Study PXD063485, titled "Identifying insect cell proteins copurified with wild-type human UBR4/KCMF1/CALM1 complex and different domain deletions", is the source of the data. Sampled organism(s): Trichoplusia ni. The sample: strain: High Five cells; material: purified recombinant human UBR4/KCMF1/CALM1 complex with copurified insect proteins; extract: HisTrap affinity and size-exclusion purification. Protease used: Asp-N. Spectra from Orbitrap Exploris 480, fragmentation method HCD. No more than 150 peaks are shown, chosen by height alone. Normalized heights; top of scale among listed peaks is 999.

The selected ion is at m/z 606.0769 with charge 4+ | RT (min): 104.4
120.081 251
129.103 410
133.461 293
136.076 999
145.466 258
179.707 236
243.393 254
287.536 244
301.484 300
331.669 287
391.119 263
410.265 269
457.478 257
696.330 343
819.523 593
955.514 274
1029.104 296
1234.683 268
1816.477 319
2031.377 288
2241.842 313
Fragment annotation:
m/z 819.523: y(7)
m/z 410.265: y(7)²⁺
m/z 696.330: b(7)
m/z 136.076: immonium Y
Call: DGVSHTVPIYEGYALPHAILRL [60%]
Neutral mass: 2420.278 Da